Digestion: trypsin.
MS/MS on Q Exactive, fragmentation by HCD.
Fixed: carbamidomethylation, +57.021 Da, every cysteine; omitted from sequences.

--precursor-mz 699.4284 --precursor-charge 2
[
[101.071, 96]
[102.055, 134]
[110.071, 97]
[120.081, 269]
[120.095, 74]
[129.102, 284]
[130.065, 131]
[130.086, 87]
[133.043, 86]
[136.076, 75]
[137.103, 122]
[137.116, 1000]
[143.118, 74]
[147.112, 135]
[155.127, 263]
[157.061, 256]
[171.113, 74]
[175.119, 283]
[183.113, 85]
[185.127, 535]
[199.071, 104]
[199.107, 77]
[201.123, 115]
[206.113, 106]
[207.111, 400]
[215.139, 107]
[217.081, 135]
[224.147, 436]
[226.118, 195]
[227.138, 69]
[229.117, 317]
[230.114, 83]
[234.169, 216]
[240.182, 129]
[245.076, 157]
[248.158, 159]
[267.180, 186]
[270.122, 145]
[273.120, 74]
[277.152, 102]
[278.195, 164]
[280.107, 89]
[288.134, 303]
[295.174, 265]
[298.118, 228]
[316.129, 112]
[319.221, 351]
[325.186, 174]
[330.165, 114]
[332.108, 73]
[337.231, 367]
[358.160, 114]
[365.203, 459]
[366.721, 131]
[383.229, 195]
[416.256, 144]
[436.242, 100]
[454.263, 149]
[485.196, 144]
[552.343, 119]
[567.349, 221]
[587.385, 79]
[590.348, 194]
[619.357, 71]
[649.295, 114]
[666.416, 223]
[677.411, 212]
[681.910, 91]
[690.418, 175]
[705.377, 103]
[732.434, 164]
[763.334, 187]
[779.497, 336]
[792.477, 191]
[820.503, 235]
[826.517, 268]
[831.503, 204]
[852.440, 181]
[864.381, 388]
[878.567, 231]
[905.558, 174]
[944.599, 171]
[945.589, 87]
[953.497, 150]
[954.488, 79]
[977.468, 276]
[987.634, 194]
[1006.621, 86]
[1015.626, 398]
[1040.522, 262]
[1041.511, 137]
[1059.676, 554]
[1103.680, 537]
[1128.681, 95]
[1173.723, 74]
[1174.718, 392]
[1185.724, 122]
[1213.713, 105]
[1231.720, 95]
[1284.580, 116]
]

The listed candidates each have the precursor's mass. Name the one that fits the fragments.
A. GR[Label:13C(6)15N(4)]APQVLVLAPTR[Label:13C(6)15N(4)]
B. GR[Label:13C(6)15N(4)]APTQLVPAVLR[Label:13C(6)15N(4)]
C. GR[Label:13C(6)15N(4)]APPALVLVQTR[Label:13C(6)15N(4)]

A, that is, GR[Label:13C(6)15N(4)]APQVLVLAPTR[Label:13C(6)15N(4)]. A count of matched b and y ions gives 20 for A, 7 for B and 7 for C.

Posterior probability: 0.99
Fragment matches: {"1103.680": "y10", "185.127": "y1", "207.111": "b2-NH3", "1015.626": "b10", "1174.718": "y11", "779.497": "y7", "295.174": "b3", "878.567": "y8", "666.416": "y6", "567.349": "y5", "831.503": "b8", "383.229": "y3", "987.634": "a10", "267.180": "a3", "690.418": "precursor-H2O++", "325.186": "PQV internal", "944.599": "b9", "732.434": "b7", "454.263": "y4", "416.256": "b8++", "366.721": "b7++", "1185.724": "a12", "552.343": "y10++", "1213.713": "b12", "101.071": "imm Q", "1006.621": "y9", "619.357": "b6"}